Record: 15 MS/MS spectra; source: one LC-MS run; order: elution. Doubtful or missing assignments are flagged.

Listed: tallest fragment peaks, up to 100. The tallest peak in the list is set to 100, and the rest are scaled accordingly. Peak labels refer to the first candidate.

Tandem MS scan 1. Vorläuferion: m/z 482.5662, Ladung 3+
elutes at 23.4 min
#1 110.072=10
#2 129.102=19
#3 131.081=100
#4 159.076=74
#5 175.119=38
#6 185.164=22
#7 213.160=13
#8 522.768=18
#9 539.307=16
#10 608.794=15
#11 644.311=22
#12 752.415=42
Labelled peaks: 175.119 y1 +R; 522.768 y8++; 608.794 y10++ +GD; 644.311 y11++ +A; 159.076 b2 +SA; 131.081 a2; 110.072 immonium H
Peptide call: SAAGDEFRSNVHR
Reliability: fairly high
Calculated mass: 1444.6807 Da; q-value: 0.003; Source protein: RimK family alpha-L-glutamate ligase (NMQ05_08345, A0ACD4BB04); Protein positions: 204-216

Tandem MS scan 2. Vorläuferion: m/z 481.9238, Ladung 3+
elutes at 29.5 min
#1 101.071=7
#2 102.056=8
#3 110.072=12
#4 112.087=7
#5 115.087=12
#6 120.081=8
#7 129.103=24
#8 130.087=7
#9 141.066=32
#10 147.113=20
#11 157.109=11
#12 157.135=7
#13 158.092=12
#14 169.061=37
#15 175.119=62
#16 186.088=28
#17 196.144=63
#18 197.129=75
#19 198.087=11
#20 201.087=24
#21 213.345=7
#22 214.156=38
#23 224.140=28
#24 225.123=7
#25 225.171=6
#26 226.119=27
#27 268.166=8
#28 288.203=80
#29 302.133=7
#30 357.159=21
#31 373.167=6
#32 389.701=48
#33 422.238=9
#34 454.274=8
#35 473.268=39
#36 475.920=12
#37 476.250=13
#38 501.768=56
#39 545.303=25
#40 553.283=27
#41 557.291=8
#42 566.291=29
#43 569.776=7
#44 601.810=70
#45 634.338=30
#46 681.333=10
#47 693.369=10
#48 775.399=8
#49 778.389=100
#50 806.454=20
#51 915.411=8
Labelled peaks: 175.119 y1 +R; 288.203 y2 +I; 545.303 y5 +AGE; 775.399 y7 +TE; 501.768 y9++ +AR; 566.291 y10++ +E; 601.810 y11++ +A; 157.109 y1-H2O; 158.092 y1-NH3; 557.291 y10-H2O++; 224.140 b2-H2O; 225.123 b2-NH3; 569.776 b11-H2O++; 101.071 a1; 214.156 a2; 475.920 precursor-H2O+++; 476.250 precursor-NH3+++; 302.133 internal TEA; 102.056 immonium E; 112.087 immonium R-NH3
Peptide call: QLAEARTEAGEIR
Reliability: high
Calculated mass: 1442.7478 Da; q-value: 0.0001

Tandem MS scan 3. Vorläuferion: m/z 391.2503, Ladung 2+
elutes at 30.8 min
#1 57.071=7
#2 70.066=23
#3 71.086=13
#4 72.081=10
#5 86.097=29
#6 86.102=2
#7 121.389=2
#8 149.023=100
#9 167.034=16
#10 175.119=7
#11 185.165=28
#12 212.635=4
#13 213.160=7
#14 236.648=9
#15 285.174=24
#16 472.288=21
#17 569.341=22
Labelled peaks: 175.119 y1 +R; 472.288 y4 +PTV; 236.648 y4++; 569.341 y5 +P; 285.174 y5++; 213.160 b2 +VI; 185.165 a2; 70.066 immonium P; 72.081 immonium V; 86.097 immonium L/I
Peptide call: VIPPTVR
Reliability: fairly high
Calculated mass: 780.4858 Da; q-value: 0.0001

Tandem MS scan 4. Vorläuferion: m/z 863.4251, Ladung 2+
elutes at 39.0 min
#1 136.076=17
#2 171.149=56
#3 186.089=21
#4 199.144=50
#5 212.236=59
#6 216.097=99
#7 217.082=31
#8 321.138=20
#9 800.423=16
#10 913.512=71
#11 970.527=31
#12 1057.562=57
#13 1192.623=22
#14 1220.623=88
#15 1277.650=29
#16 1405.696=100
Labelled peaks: 321.138 y3 +SQS; 199.144 b2 +VV; 800.423 b7; 913.512 b8 +L; 970.527 b9 +G; 1057.562 b10 +S; 1220.623 b11 +Y; 1277.650 b12 +G; 1405.696 b13 +Q; 216.097 y2-H2O; 217.082 y2-NH3; 171.149 a2; 1192.623 a11; 186.089 internal GQ; 136.076 immonium Y
Peptide call: VVESTRQLGSYGQSQS
Reliability: high
Calculated mass: 1724.8329 Da; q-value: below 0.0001; Source protein: Fructose-bisphosphate aldolase (fbaA, A0AAD3X654); Protein positions: 327-342

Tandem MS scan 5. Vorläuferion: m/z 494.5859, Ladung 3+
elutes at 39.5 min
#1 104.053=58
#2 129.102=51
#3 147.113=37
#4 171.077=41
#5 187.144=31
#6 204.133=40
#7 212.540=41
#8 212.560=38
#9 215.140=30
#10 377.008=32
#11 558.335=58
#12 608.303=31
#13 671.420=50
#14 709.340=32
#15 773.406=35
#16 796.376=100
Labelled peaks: 147.113 y1 +K; 204.133 y2 +G; 608.303 y5 +EFQ; 709.340 y6 +T; 796.376 y7 +S; 773.406 b7; 129.102 y1-H2O; 104.053 immonium M
Peptide call: QKLNAMSTEFQGK
Reliability: fairly high
Calculated mass: 1480.7344 Da; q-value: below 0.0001

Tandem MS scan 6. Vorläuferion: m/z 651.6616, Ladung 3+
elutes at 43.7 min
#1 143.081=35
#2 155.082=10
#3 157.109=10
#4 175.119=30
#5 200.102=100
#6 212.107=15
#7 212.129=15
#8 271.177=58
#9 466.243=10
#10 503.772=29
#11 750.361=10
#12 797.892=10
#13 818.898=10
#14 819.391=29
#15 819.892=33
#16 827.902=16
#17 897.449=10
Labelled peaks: 175.119 y1 +R; 466.243 y4 +YAG; 503.772 y9++; 827.902 y15++; 143.081 b2 +AA; 200.102 b3 +G; 157.109 y1-H2O; 818.898 y15-H2O++; 819.391 y15-NH3++; 897.449 y17-NH3++; 819.892 y15-NH3++ isotope
Peptide call: AAGVSEAVFDRGGNRYAGR
Reliability: fairly high
Calculated mass: 1951.9613 Da; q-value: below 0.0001; Source protein: 50S ribosomal protein L18 (rplR, A0ACD4B450); Protein positions: 86-104

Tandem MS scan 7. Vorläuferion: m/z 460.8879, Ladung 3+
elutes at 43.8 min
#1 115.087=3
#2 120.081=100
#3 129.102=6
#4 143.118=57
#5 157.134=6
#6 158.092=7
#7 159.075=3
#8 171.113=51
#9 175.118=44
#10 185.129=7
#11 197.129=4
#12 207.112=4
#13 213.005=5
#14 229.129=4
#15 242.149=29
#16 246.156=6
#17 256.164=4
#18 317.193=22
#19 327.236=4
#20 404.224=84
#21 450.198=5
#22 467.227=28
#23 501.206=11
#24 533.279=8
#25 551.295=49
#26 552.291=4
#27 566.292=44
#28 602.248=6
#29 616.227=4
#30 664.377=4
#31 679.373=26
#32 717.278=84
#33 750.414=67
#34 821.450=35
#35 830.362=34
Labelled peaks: 175.118 y1 +R; 246.156 y2 +A; 317.193 y3 +A; 404.224 y4 +S; 551.295 y5 +F; 664.377 y6 +L; 602.248 b5; 717.278 b6 +D; 830.362 b7 +L; 158.092 y1-NH3; 229.129 y2-NH3; 533.279 y5-H2O; 159.075 internal SA; 501.206 internal DRND; 120.081 immonium F
Peptide call: TDRNDDLFSAAR
Reliability: high
Calculated mass: 1379.6430 Da; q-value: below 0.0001
Likely co-fragmented peptide: VAALVYER (2+, m/z 460.76): 171.113 b2; 242.149 b3; 467.227 y3; 566.292 y4; 679.373 y5; 750.414 y6; 821.450 y7

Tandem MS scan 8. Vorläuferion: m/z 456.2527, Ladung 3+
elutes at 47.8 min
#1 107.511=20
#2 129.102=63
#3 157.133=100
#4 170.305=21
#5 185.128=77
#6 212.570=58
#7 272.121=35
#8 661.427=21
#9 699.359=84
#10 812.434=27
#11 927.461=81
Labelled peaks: 699.359 y6; 812.434 y7 +I; 927.461 y8 +D; 185.128 b2 +LA; 157.133 a2
Peptide call: LAVGVDINATHTR
Reliability: fairly high
Calculated mass: 1365.7365 Da; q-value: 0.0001

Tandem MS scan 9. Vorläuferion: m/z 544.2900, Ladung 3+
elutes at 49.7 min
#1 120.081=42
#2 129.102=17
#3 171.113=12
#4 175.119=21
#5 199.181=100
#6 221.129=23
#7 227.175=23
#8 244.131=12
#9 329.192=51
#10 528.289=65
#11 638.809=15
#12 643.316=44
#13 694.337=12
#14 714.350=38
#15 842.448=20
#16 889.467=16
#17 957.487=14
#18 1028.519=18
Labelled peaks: 175.119 y1 +R; 329.192 y3 +PG; 528.289 y5 +QA; 643.316 y6 +D; 714.350 y7 +A; 842.448 y8 +K; 957.487 y9 +D; 1028.519 y10 +A; 638.809 y12++ +TF; 227.175 b2 +LL; 694.337 y13-NH3++; 199.181 a2; 244.131 internal DK; 120.081 immonium F
Peptide call: LLQTFADKADQAPGR
Reliability: high
Calculated mass: 1629.8475 Da; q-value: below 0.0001; Source protein: Ribosome small subunit-dependent GTPase A (rsgA, A0ACD4B227); Protein positions: 342-356

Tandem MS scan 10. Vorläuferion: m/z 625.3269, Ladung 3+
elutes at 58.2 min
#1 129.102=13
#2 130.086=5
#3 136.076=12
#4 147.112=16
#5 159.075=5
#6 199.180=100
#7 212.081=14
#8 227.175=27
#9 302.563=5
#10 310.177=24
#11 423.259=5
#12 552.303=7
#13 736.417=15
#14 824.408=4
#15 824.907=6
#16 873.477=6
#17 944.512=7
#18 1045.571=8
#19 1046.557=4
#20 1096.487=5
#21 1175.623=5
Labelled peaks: 147.112 y1 +K; 310.177 y2 +Y; 423.259 y3 +L; 552.303 y4 +E; 736.417 y6 +AI; 873.477 y7 +H; 944.512 y8 +A; 1045.571 y9 +T; 824.408 y16++; 227.175 b2 +II; 129.102 y1-H2O; 130.086 y1-NH3; 199.180 a2; 159.075 internal TG; 136.076 immonium Y; 824.907 y16++ isotope
Peptide call: IITGGGSNETAHAIELYK
Reliability: high
Calculated mass: 1872.9581 Da; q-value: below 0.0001

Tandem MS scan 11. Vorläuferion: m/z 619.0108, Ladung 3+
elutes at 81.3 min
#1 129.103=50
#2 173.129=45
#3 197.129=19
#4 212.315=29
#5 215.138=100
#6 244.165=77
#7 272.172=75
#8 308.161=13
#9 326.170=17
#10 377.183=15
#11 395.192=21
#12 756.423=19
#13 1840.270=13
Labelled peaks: 244.165 y2 +PK; 756.423 y8; 129.103 y1-H2O; 326.170 b3-H2O; 215.138 a2
Peptide call: ELTSLGLGEAKAVVDGAPK
Reliability: low

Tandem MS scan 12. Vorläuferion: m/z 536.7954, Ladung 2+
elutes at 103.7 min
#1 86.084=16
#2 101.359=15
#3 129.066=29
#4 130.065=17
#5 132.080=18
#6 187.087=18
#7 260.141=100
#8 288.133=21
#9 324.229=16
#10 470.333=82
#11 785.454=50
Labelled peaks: 470.333 y4; 785.454 y6 +WE; 288.133 b2 +TW; 260.141 a2; 324.229 internal PLL
Peptide call: TWWEPLLK
Reliability: fairly high
Calculated mass: 1071.5753 Da; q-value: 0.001

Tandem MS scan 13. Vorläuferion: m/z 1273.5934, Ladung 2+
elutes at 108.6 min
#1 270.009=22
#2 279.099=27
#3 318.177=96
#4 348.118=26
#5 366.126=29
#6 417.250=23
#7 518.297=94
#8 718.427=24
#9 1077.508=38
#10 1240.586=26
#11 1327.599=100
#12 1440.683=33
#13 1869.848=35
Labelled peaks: 318.177 y3 +NGK; 417.250 y4 +V; 518.297 y5 +T; 1077.508 y10; 1240.586 y11 +Y; 1327.599 y12 +S; 1440.683 y13 +I; 279.099 b2 +YD; 366.126 b3 +S; 348.118 b3-H2O
Peptide call: YDSVGGVLDAEISYDEDSITVNGK
Reliability: fairly high
Calculated mass: 2545.1708 Da; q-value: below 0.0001; Source protein: Type I glyceraldehyde-3-phosphate dehydrogenase (gap, A0ACD4B9X8); Protein positions: 48-71

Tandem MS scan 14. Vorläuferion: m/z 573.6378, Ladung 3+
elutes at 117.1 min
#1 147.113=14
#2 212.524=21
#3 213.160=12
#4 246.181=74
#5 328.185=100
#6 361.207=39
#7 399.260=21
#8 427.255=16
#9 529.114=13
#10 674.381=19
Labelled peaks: 147.113 y1 +K; 213.160 b2 +VL; 328.185 b3 +D
Peptide call: VLDEVGITC[Carbamidomethyl]SVGVAATK
Reliability: low

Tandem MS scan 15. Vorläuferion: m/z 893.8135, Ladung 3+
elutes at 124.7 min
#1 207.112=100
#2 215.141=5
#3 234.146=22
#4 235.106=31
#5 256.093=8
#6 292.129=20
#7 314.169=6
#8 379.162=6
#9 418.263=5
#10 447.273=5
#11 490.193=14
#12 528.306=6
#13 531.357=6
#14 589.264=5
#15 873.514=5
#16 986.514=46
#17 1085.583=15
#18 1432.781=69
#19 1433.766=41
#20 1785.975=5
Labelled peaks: 234.146 y2 +SK; 418.263 y4 +AL; 986.514 y9; 1085.583 y10 +V; 1432.781 y13 +PHL; 235.106 b2 +SF; 292.129 b3 +G; 379.162 b4 +S; 490.193 b5-H2O; 589.264 b6-H2O; 207.112 a2; 215.141 internal TI; 314.169 internal IEA; 447.273 internal PHLV
Peptide call: SFGSEVTIIEALPHLVPNEDIALSK
Reliability: fairly high
Calculated mass: 2678.4167 Da; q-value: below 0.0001

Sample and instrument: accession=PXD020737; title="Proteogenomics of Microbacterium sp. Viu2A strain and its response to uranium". Origin (species): Microbacterium sp. Recorded for this sample: strain: Viu2A. Digestion of the proteins employed trypsin. Spectrometer: Q Exactive HF.